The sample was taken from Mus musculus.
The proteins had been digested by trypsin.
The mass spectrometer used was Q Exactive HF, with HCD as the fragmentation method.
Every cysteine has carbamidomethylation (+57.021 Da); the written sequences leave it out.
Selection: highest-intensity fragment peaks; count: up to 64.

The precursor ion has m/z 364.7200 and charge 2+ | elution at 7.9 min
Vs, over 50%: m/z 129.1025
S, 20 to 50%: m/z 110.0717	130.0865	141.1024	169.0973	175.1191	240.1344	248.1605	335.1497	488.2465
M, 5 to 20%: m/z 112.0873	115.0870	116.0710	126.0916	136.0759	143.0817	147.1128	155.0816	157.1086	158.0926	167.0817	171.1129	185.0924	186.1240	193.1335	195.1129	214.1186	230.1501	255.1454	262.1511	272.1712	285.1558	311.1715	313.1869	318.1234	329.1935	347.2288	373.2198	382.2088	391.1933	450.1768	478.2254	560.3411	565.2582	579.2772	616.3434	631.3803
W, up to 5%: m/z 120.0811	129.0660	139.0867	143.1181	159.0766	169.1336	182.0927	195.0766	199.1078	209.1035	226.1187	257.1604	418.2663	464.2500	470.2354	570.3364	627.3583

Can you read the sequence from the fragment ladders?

The precursor has m/z 364.7200 and charge 2+, which gives a neutral mass of 727.425 Da.

Take water plus a proton (19.018) as the start and read the y series from the C-terminus:
y1 147.1128: +128.0950 = K
y2 248.1605: +101.0477 = T
y3 347.2288: +99.0683 = V
y4 418.2663: +71.0375 = A
y6 560.3411: +142.0748 = tentatively A + A
y7 631.3803: +71.0392 = A
Between the last y ion and the whole peptide (MH+): 97.05 = P

b ladder, read from the N-terminal end, beginning with a proton (1.007):
b2 169.0973: +168.0900 = a gap consistent with A + P
b3 240.1344: +71.0371 = A
b4 311.1715: +71.0371 = A
b5 382.2088: +71.0373 = A
From the final b ion to the full peptide (MH+, water subtracted): 328.21 = a gap of unknown composition

The peptide comes out as PAAAAVTK, calculated mass 727.423 Da.

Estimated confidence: 99%
Fragment ions:
m/z 129.1025: y1-H2O
m/z 130.0865: y1-NH3
m/z 141.1024: a2
m/z 147.1128: y1
m/z 169.0973: b2
m/z 214.1186: int(AAA)
m/z 230.1501: y2-H2O
m/z 240.1344: b3
m/z 248.1605: y2
m/z 285.1558: int(AAAA)
m/z 311.1715: b4
m/z 313.1869: int(AAAV)
m/z 347.2288: y3
m/z 382.2088: b5
m/z 418.2663: y4
m/z 560.3411: y6
m/z 631.3803: y7